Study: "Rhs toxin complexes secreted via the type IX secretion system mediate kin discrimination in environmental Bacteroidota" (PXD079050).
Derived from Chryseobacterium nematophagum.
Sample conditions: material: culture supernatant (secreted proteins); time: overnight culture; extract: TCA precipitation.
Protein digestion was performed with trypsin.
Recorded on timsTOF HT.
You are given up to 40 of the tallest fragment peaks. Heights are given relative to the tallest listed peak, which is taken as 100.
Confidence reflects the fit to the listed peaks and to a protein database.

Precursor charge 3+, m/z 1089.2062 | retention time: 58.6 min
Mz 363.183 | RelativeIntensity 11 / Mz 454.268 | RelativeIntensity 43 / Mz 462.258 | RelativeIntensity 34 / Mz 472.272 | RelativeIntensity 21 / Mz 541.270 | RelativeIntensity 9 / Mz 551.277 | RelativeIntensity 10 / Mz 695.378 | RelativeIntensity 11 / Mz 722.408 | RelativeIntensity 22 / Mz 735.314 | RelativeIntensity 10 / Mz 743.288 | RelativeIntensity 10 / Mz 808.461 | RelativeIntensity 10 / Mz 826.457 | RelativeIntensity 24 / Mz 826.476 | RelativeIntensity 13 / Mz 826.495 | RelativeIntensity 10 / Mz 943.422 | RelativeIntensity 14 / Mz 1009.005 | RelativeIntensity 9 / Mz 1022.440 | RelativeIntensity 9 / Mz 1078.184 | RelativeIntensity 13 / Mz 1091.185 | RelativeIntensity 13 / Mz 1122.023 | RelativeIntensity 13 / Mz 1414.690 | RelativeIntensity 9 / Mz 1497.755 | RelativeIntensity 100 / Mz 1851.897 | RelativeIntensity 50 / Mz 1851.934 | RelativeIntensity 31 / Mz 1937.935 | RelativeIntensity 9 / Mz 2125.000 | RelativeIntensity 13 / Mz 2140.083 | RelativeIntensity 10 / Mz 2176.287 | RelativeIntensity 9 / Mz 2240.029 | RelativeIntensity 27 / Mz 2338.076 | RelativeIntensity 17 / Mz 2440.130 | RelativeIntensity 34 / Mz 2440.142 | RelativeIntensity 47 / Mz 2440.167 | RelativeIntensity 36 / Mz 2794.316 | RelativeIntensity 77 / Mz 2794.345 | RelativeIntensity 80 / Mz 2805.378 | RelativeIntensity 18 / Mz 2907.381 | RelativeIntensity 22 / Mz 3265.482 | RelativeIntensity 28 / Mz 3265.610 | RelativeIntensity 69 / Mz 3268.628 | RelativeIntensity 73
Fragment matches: 363.18 (y3), 454.27 (b5-H2O), 462.26 (y4), 472.27 (b5), 695.38 (b8-H2O), 722.41 (y6), 808.46 (b9-H2O), 826.48 (b9), 1414.69 (b15), 1497.76 (y13), 1851.90 (y16), 2125.00 (y19), 2240.03 (y20), 2440.14 (y22), 2794.32 (y26), 2907.38 (y27), 3265.61 (parent)
Candidate: GTVTLPSGLTVDADSPQEPVSDDVYFIVTDK
Reliability: 0.90
Theoretical neutral mass: 3264.5925 Da
Precursor error: +1.3 ppm
Matched intensity: 54%
Backbone bonds with an ion: 10 of 30
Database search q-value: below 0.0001
Protein: 4Fe-4S dicluster domain-containing protein (D1631_10120, A0A3M7LEG3)
Protein positions: 41-71
Protein's organism: Chryseobacterium nematophagum
Observed mass: 3264.597 Da
Order not shown by the fragments: G1-T4, P6-L9, T10-V11, A13-S15, P16-E18, P19-Y25, F26-I27, T29-K31